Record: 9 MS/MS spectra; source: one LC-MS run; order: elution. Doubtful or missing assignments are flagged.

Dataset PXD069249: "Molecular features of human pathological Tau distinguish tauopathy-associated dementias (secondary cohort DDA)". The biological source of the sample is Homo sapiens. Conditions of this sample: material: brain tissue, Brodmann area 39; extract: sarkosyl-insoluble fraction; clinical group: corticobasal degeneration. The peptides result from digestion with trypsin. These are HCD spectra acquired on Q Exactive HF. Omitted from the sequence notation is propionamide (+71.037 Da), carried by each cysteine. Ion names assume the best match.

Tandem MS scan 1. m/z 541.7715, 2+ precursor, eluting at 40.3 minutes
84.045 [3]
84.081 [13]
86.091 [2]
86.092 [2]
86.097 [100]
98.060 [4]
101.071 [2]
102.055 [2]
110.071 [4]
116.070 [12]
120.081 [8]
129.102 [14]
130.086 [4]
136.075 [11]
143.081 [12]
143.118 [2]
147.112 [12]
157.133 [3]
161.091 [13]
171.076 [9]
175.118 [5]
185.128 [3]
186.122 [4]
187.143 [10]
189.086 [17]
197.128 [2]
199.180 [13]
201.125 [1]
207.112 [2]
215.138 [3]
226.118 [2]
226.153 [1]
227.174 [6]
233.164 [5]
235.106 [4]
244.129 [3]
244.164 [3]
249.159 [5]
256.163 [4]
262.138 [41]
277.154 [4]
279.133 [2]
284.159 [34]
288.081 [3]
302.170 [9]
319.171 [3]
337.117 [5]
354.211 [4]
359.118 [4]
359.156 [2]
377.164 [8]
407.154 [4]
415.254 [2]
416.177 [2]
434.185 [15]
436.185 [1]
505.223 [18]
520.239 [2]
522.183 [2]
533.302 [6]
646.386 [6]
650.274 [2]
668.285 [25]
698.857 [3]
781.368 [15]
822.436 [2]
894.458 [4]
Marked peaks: 147.112: y1 +K, 262.138: y2 +D, 377.164: y3 +N(deam), 434.185: y4 +G, 505.223: y5 +A, 668.285: y6 +Y, 781.368: y7 +L, 894.458: y8 +I, 189.086: b2 +ST, 302.170: b3 +I, 415.254: b4 +L, 129.102: y1-H2O, 130.086: y1-NH3, 244.129: y2-H2O, 359.156: y3-H2O, 416.177: y4-H2O, 650.274: y6-H2O, 171.076: b2-H2O, 284.159: b3-H2O, 161.091: a2, 187.143: int. TI-CO, 197.128: int. TI-H2O, 199.180: int. IL-CO, 207.112: int. YA-CO, 215.138: int. TI, 227.174: int. IL, 235.106: int. YA, 249.159: int. LY-CO, 277.154: int. LY, 288.081: int. GN(deam)D, 359.118: int. AGN(deam)D, 407.154: int. YAGN(deam), 84.081: imm K-NH3, 86.097: imm L/I, 136.075: imm Y
Matches: {"STILYAGN(deam)DK": 0.99}
Chemical formula: C47H75N11O18 | Precursor error: -0.7 ppm | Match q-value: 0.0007 | Order not fixed by the main ion series: S1-T2

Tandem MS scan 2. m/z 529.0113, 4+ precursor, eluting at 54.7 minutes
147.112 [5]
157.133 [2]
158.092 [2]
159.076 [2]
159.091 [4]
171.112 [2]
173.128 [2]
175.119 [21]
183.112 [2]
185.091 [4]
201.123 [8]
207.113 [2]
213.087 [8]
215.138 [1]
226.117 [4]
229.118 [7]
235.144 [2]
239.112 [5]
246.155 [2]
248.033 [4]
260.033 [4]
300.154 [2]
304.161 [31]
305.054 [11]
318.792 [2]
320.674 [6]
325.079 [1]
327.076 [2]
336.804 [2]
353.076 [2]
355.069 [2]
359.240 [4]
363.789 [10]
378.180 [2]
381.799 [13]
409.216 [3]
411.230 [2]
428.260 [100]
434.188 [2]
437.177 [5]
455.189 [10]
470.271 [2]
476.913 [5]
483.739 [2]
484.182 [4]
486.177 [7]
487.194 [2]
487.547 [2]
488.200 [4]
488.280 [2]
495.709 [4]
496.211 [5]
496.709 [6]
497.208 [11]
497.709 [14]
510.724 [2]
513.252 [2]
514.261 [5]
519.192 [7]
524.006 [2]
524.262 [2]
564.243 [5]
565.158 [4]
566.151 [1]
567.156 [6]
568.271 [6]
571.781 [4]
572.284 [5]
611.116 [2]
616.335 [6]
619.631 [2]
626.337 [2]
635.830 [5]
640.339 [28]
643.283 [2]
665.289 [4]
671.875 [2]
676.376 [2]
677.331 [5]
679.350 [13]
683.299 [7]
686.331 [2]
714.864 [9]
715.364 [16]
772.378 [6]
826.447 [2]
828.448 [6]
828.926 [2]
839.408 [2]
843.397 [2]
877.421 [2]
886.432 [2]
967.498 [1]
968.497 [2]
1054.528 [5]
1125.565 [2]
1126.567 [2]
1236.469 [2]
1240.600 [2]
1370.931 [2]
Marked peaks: 175.119: y1 +R, 304.161: y2 +E, 571.781: y9^2, 635.830: y10^2 +K, 679.350: y11^2 +S, 714.864: y12^2 +A, 476.913: y12^3, 772.378: y13^2 +D, 828.926: y14^2 +L, 886.432: y15^2 +D, 239.112: b2 +HT, 455.189: b4 +TD, 568.271: b5 +L, 683.299: b6 +D, 158.092: y1-NH3, 877.421: y15-H2O^2, 437.177: b4-H2O, 665.289: b6-H2O, 524.006: p-H2O^4, 300.154: int. LDA, 572.284: y9^2 M+1, 715.364: y12^2 M+1
Matches: {"HTTDLDASKIRSGYFDER selected as M+2": 0.99}
Chemical formula: C90H139N27O32 | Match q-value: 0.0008 | Order not fixed by the main ion series: H1-T2, I10-D16

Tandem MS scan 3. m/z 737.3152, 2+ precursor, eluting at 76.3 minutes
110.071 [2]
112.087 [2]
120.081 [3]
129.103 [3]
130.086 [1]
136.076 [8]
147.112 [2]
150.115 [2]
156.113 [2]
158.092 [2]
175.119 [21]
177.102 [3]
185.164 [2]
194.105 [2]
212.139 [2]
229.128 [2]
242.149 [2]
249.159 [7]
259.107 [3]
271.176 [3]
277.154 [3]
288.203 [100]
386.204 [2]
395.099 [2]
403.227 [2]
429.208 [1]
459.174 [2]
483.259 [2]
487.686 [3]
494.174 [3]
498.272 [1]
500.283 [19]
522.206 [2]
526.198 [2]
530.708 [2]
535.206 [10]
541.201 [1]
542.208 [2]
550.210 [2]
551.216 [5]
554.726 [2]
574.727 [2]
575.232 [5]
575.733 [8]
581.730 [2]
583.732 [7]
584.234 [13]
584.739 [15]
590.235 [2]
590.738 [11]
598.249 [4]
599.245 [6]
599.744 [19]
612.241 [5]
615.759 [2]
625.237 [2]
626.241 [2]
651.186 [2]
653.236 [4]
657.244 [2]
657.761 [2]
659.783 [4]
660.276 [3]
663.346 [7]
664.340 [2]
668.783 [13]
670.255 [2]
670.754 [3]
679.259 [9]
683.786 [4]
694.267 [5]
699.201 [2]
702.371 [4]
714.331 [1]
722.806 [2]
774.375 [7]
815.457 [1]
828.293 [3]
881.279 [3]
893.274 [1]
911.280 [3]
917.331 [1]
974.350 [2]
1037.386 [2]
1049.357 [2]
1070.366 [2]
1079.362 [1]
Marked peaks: 175.119: y1 +R, 288.203: y2 +L, 403.227: y3 +D, 500.283: y4 +P, 663.346: y5 +Y, 599.245: y10^2, 277.154: b2 +LY, 974.350: b8, 158.092: y1-NH3, 271.176: y2-NH3, 386.204: y3-NH3, 483.259: y4-NH3, 590.235: y10-H2O^2, 249.159: a2, 112.087: imm R-NH3, 136.076: imm Y
Matches: {"LYPPSAEYPDLR plus an iron(III) ion in place of three protons (+52.911 Da), site not determined": 0.90}

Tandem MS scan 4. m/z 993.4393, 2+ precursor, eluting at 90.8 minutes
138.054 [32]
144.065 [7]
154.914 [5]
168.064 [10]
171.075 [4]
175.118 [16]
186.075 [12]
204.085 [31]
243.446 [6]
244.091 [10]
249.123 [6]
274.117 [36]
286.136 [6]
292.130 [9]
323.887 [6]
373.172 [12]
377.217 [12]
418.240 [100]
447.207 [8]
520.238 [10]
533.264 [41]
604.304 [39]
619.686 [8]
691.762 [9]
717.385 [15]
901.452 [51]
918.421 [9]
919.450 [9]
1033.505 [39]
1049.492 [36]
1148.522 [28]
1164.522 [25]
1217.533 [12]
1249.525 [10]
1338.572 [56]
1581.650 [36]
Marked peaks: 175.118: y1 +R, 418.240: y4 +GSV, 533.264: y5 +D, 604.304: y6 +A, 717.385: y7 +L, 1049.492: y10 +GGW(diox), 1164.522: y11 +D, 1338.572: y12 +C, 1581.650: y14 +DQ, 292.130: b3 +FSG, 520.238: b5 +LD, 918.421: y8-NH3, 274.117: b3-H2O, 244.091: int. DQ, 286.136: int. GLD, 373.172: int. SGLD
Matches: {"FSGLDQCDGGW(diox)LADGSVR": 0.85, "none of these": 0.15}
Chemical formula: C83H124N24O31S | Precursor error: +2.8 ppm | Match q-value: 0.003 | Order not fixed by the main ion series: F1-G3, G9-W11, G15-V17

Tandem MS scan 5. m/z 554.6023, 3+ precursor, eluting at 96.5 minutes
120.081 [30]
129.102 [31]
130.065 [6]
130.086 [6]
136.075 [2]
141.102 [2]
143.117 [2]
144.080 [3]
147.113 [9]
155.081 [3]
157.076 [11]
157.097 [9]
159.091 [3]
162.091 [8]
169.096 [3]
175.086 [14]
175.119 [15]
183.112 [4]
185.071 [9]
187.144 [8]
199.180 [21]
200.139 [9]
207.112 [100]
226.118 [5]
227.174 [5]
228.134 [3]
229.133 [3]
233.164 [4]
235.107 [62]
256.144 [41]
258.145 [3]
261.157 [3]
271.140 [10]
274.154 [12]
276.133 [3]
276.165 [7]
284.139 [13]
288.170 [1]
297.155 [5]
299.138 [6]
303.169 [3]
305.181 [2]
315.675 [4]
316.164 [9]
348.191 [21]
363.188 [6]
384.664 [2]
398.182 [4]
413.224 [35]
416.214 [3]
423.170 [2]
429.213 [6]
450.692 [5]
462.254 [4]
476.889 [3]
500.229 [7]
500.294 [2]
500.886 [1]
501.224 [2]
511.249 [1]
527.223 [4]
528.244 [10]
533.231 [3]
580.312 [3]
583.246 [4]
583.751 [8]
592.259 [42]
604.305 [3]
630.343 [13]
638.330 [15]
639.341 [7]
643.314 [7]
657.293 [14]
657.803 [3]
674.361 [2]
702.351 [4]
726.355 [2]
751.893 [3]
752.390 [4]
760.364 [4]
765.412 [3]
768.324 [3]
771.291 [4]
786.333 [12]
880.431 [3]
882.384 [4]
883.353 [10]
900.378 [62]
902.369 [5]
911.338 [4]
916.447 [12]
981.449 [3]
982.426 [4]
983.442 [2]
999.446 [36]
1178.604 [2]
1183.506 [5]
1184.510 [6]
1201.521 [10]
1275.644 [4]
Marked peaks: 175.119: y1 +R, 276.165: y2 +T, 413.224: y3 +H, 207.112: y3^2, 657.293: y5 +ED, 786.333: y6 +E, 900.378: y7 +N, 450.692: y7^2, 999.446: y8 +V, 500.229: y8^2, 1201.521: y9 +W(ox), 657.803: y10^2 +I, 235.107: b2 +SF, 348.191: b3 +L, 768.324: y6-H2O, 384.664: y6-H2O^2, 883.353: y7-NH3, 982.426: y8-NH3, 1183.506: y9-H2O, 592.259: y9-H2O^2, 199.180: int. LI-CO, 227.174: int. LI, 233.164: int. FL-CO, 261.157: int. FL, 288.170: int. IW(ox)-CO, 316.164: int. IW(ox), 120.081: imm F, 159.091: imm W, 1184.510: y9-H2O M+1
Matches: {"SFLIW(ox)VNEEDHTR": 0.90}
Chemical formula: C74H108N20O24 | Precursor error: +0.3 ppm | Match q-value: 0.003 | Order not fixed by the main ion series: S1-F2, E9-D10

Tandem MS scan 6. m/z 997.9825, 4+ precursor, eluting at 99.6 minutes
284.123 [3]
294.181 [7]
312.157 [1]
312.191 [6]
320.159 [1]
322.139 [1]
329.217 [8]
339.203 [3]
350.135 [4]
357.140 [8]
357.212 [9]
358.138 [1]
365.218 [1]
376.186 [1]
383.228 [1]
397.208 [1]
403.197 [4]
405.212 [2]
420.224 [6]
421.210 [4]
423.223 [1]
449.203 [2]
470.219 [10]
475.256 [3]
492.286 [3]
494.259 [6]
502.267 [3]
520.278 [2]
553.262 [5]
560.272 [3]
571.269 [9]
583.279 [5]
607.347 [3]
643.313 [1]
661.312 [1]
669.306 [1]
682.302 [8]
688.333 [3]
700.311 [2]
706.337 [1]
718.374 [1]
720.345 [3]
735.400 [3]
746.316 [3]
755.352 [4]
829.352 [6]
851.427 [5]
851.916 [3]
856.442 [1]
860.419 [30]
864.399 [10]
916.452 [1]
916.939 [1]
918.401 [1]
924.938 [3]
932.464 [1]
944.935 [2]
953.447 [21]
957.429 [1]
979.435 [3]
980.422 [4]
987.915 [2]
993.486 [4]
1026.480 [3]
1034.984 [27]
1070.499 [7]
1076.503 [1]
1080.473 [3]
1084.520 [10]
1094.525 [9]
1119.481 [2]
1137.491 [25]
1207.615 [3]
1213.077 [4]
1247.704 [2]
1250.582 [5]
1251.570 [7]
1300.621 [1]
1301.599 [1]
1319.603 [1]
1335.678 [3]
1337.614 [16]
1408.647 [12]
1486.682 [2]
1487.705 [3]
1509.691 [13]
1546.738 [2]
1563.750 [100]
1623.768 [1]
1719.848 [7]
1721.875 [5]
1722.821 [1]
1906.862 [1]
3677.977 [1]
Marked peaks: 746.316: y5, 661.312: y10^2, 1408.647: y11 +S, 1509.691: y12 +T, 755.352: y12^2, 720.345: b6, 553.262: b9^2 +FHT, 1076.503: y8-NH3, 860.419: y14-H2O^2, 916.939: y15-H2O^2, 993.486: p-NH3^4
Matches: {"M(ox)MNTIIFHTKMVDSLVEMLVETSDLSIFCFYSR selected as M+1": 0.45, "MM(ox)NTIIFHTKMVDSLVEMLVETSDLSIFCFYSR selected as M+1": 0.10, "none of these": 0.45}
The doubt is over which residue is modified.

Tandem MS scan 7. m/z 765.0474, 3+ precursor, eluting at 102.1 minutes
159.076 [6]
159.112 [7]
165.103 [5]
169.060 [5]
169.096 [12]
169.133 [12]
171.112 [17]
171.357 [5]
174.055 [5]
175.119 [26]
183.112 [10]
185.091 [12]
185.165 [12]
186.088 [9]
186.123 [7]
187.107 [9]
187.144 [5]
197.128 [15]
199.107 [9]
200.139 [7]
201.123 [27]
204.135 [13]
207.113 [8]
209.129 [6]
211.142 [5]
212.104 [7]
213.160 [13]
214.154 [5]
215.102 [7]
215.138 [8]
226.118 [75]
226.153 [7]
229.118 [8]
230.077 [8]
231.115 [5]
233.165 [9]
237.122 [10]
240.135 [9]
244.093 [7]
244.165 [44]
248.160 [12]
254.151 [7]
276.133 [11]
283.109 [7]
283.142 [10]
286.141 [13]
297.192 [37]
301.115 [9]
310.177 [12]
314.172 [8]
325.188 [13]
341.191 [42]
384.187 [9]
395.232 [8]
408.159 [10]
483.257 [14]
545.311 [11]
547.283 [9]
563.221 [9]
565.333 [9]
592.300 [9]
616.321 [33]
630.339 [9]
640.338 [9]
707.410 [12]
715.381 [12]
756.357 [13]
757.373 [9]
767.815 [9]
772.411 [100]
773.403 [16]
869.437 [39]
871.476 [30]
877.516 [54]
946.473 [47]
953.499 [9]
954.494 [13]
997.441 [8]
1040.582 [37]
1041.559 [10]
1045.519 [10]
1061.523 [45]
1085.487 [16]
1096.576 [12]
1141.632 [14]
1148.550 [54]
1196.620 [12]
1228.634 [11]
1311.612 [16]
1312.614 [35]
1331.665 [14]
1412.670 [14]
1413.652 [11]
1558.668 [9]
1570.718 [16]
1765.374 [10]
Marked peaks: -
Matches: no peptide assigned

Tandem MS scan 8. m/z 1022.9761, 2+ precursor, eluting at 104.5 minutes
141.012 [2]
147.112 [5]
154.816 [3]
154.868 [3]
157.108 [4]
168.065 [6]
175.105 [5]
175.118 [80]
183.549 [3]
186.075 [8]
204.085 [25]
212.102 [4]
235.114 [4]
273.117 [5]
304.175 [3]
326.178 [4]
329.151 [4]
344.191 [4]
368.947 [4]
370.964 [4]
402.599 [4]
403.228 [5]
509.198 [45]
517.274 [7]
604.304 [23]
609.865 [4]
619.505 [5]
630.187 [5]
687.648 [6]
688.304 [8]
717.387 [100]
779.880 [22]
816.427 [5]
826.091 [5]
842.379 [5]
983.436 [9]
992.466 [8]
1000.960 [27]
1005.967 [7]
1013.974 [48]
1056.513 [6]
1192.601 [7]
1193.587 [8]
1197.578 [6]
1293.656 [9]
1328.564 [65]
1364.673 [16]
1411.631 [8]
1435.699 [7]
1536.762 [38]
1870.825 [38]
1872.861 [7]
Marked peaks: 175.118: y1 +R, 403.228: y3 +LD, 517.274: y4 +N, 604.304: y5 +S, 717.387: y6 +I, 1192.601: y11, 1293.656: y12 +T, 1364.673: y13 +A, 1435.699: y14 +A, 1536.762: y15 +T, 273.117: b4, 509.198: b6 +VD(na), 1328.564: b15, 1870.825: b20, 157.108: y1-H2O, 1013.974: p-H2O^2
Matches: {"GTGGVDTAATGGVFDISNLDR, carrying a sodium ion in place of a proton (+21.982 Da) at an undetermined site": 0.90}

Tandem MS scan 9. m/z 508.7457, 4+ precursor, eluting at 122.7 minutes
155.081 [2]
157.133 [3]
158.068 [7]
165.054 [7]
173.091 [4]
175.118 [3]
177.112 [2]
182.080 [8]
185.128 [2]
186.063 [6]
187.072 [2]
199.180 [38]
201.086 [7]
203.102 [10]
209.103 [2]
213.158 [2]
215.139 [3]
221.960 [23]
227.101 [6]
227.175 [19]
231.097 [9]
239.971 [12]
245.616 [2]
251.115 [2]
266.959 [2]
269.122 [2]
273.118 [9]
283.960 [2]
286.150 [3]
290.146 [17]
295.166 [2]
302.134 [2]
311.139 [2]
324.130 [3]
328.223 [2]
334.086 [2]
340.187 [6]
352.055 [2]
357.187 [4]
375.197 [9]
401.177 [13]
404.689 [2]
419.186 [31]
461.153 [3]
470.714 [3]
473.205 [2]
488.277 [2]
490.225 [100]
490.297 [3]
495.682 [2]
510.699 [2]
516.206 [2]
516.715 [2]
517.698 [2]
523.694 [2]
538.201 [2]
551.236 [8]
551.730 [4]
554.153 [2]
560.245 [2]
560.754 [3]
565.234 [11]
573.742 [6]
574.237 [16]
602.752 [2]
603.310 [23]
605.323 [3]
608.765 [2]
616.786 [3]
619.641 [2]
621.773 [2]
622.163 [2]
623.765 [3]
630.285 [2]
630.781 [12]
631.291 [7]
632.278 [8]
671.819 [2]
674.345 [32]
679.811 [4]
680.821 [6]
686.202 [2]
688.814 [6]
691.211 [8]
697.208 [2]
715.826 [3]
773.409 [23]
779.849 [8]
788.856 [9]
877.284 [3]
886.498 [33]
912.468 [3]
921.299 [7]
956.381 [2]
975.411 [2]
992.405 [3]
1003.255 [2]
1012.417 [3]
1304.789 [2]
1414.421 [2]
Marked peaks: 290.146: y2 +RD, 419.186: y3 +E, 490.225: y4 +A, 245.616: y4^2, 603.310: y5 +L, 674.345: y6 +A, 773.409: y7 +V, 886.498: y8 +L, 227.175: b2 +IL, 328.223: b3 +T, 679.811: b12^2, 273.118: y2-NH3, 401.177: y3-H2O, 199.180: a2, 157.133: int. AL-CO, 173.091: int. AE-CO, 185.128: int. AL, 187.072: int. DA, 201.086: int. AE, 209.103: int. AH, 213.158: int. LV, 215.139: int. LT, 286.150: int. ER, 324.130: int. DAH, 357.187: int. AER
Matches: {"ILTEAEIDAHLVALAERD with an iron(III) ion in place of three protons (+52.911 Da) (unlocalised)": 0.90}